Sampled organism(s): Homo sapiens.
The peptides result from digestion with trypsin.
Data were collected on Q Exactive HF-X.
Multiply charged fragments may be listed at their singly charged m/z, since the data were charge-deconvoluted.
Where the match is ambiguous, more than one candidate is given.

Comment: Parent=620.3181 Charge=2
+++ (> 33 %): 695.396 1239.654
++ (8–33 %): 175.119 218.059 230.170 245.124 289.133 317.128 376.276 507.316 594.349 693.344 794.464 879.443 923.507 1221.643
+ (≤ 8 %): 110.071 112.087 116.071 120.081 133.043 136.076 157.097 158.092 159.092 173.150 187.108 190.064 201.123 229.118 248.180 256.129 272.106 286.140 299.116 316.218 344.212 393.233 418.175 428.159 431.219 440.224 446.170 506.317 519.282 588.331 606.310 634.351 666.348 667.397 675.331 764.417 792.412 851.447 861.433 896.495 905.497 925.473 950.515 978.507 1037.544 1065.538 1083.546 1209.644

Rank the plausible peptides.
C(+57.02)GVEVTSMK(+229.16) [99%]

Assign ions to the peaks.
y1 = 376.276, y2 = 507.316, y3 = 594.349, y4 = 695.396, y5 = 794.464, y6 = 923.507, b2 = 218.059, b3 = 317.128, b4 = 446.170, y6-H2O = 905.497, b3-H2O = 299.116, b4-H2O = 428.159, a1 = 133.043, a2 = 190.064, a3 = 289.133, a4 = 418.175, internal GVE = 286.140, tag ion = 230.170

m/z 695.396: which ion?
m/z 695.396 is identified as y4, representing the last 4 residues (TSMK), charge 1+.